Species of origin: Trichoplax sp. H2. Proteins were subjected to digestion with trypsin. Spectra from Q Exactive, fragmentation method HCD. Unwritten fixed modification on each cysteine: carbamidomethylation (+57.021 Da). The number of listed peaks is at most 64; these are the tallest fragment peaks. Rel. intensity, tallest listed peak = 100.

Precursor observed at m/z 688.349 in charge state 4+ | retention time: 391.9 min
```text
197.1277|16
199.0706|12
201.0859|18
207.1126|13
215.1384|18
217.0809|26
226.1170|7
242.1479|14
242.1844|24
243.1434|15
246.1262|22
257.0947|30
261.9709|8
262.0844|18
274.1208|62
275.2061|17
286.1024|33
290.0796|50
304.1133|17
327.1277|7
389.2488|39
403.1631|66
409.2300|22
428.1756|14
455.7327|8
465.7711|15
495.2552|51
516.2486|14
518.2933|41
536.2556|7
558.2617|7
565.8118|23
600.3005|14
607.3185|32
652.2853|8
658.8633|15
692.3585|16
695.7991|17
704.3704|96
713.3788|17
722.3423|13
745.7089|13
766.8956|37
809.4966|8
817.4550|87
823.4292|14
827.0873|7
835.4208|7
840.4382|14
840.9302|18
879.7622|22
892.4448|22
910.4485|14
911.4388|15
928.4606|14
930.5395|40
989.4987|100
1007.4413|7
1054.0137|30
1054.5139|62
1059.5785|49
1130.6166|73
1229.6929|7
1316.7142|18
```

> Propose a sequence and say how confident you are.
ICELKPDNTFSESVAEILWENKK, confident

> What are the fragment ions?
199.0706 internal-SE-H2O
201.0859 internal-AE
217.0809 internal-SE
242.1844 internal-LK
243.1434 internal-NK
246.1262 a2
262.0844 internal-CE-CO
274.1208 b2
275.2061 y2
286.1024 internal-SES-H2O
290.0796 internal-CE
304.1133 internal-SES
327.1277 internal-PDN
389.2488 y3
403.1631 b3
409.2300 y6^2+
428.1756 internal-PDNT
465.7711 y7^2+
516.2486 b4
518.2933 y4
536.2556 b9^2+
558.2617 internal-WENK
565.8118 y9^2+
658.8633 y11^2+
704.3704 y5
745.7089 y19^3+
766.8956 y13^2+
817.4550 y6
840.4382 y14^2+
879.7622 y22^3+
930.5395 y7
1054.0137 y18^2+
1054.5139 y18^2+ M+1
1059.5785 y8
1130.6166 y9
1229.6929 y10
1316.7142 y11

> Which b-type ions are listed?
b2, b3, b4 and b9.